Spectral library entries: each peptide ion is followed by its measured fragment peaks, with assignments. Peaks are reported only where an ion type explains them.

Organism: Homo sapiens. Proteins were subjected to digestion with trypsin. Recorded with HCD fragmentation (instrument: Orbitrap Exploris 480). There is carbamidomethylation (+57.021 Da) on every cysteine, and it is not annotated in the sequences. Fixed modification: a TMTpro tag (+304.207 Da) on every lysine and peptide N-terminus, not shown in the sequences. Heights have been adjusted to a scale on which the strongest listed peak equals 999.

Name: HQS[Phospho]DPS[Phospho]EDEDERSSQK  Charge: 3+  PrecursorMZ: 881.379
110.07	77	imm. H
305.21	115	tag ion
414.28	151	a(1)
442.27	369	b(1)
451.32	98	y(1)
519.80	563	y(6)^2+
570.33	153	b(2)
639.36	116	b(3)-98
641.83	203	y(8)^2+
666.41	75	y(3)
753.45	128	y(4)
754.38	785	b(4)-98
846.90	999	y(12)-98^2+
848.72	147	prec-98^3+
852.36	157	b(4)
1038.59	94	y(6)
1692.80	173	y(12)-98
Match probability: 99%

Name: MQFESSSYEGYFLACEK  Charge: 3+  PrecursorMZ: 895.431
120.08	565	imm. F
136.08	955	imm. Y
305.21	263	tag ion
451.32	999	y(1)
562.36	144	y(2)-18
564.31	355	b(2)
580.36	572	y(2)
711.38	268	b(3)
740.39	482	y(3)
811.43	528	y(4)
840.42	376	b(4)
924.51	226	y(5)
927.46	212	b(5)
1014.49	146	b(6)
1083.51	323	b(7)-18
1101.52	259	b(7)
1450.65	210	b(10)
Match probability: 99%

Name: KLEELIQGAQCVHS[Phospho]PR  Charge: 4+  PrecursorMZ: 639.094
110.07	142	imm. H
175.12	93	y(1)
186.09	51	internal QG
257.12	46	internal QGA
272.17	512	y(2)
288.62	43	y(4)^2+
305.22	43	tag ion
341.19	44	y(3)-98
369.26	67	b(1)^2+
425.80	111	b(2)^2+
439.17	42	y(3)
478.25	242	y(4)-98
490.32	184	b(3)^2+
554.85	999	b(4)^2+
577.32	116	y(5)-98
611.39	998	b(5)^2+
667.93	449	b(6)^2+
731.96	129	b(7)^2+
737.35	152	y(6)-98
760.47	183	b(8)^2+
795.99	92	b(9)^2+
860.02	42	b(10)^2+
865.41	122	y(7)-98
936.45	43	y(8)-98
993.47	211	y(9)-98
1121.53	99	y(10)-98
Match probability: 99%

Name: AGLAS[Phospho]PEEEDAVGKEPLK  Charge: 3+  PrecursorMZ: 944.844
305.21	458	tag ion
348.26	114	a(1)
376.25	426	b(1)
433.27	283	b(2)
451.32	684	y(1)
518.36	137	a(3)
546.36	439	b(3)
617.39	381	b(4)
640.42	211	y(6)^2+
661.46	999	y(3)
686.42	985	b(5)-98
725.46	129	y(8)^2+
725.97	208	y(8)^2+ isotope
772.49	115	y(4)-18
790.50	263	y(4)
912.52	598	b(7)-98
Match probability: 99%

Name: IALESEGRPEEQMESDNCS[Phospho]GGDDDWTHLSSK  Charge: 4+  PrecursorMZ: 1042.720
110.07	529	imm. H
159.09	116	imm. W
223.16	67	internal HL-28
239.11	67	internal TH
251.15	84	internal HL
305.21	93	tag ion
390.30	68	a(1)
418.30	196	b(1)
438.27	205	y(5)^2+
451.32	164	y(1)
488.79	68	y(6)^2+
489.34	96	b(2)
538.35	254	y(2)
580.83	97	b(8)^2+
602.42	66	b(3)
625.38	999	y(3)
639.35	51	y(8)^2+
731.46	106	b(4)
738.47	553	y(4)
758.40	63	b(11)^2+
811.39	58	y(12)^2+
822.43	67	b(12)^2+
875.53	244	y(5)
887.95	75	b(13)^2+
947.54	76	b(6)
952.48	150	b(14)^2+
976.58	111	y(6)
1018.22	117	prec-98^4+
1018.47	287	prec-98^4+ isotope
1018.72	231	prec-98^4+ 2nd isotope
1053.50	211	b(16)^2+
1110.52	166	b(17)^2+
1454.61	91	b(24)-98^2+
Match probability: 99%